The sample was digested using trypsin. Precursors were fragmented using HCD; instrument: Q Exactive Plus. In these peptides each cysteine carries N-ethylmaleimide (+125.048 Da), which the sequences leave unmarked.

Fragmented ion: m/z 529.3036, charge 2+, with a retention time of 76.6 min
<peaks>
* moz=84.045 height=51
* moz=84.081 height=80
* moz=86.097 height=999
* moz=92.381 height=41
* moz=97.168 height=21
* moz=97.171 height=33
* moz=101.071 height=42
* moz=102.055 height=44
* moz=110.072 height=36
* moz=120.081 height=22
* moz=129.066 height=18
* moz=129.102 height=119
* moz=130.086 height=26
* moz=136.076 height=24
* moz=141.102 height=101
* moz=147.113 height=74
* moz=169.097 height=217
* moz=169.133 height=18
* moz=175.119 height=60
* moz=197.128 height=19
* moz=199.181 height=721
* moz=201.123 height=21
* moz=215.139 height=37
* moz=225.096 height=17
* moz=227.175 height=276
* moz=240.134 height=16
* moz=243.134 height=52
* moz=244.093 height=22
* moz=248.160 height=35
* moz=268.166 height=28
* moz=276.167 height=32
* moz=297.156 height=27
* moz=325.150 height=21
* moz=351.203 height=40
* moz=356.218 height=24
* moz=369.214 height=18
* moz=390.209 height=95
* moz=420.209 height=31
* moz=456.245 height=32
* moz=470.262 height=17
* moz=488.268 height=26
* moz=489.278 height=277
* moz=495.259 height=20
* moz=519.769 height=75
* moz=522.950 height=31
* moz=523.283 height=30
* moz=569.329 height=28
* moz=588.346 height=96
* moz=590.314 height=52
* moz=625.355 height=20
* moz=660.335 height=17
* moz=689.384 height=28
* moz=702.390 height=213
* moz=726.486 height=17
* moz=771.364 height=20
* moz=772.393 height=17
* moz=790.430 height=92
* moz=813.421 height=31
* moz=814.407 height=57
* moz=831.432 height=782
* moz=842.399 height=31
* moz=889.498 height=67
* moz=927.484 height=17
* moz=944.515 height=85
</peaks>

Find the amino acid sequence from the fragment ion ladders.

The precursor sits at m/z 529.3036 with charge 2+, so the neutral mass is 1056.593 Da.

y ions in order from the C-terminus, measured from water plus a proton (19.018):
y1 175.119: +156.101 = R
y2 276.167: +101.048 = T
y3 390.209: +114.042 = N
y4 489.278: +99.069 = V
y5 588.346: +99.068 = V
y6 702.390: +114.044 = N
y7 831.432: +129.042 = E
y8 944.515: +113.083 = L/I
End of the y ladder to MH+: 113.08 = L/I

b series, N-terminal residue first, counted from a proton (1.007):
b2 227.175: +226.168 = a mass that would fit L/I + L/I
b3 356.218: +129.043 = E
b4 470.262: +114.044 = N
b5 569.329: +99.067 = V

The match is IIENVVNTR (calculated mass 1056.593 Da). These steps cannot tell L from I.

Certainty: 0.99
Fragment ions:
imm E-H2O: 84.045
imm L/I: 86.097
imm E: 102.055
y1: 175.119
a2: 199.181
int(IE-CO): 215.139
b2: 227.175
int(IE): 243.134
int(EN): 244.093
y2: 276.167
b3: 356.218
y3: 390.209
int(IENV): 456.245
b4: 470.262
y4: 489.278
b5: 569.329
y5: 588.346
y6: 702.390
y7-H2O: 813.421
y7-NH3: 814.407
y7: 831.432
y8-NH3: 927.484
y8: 944.515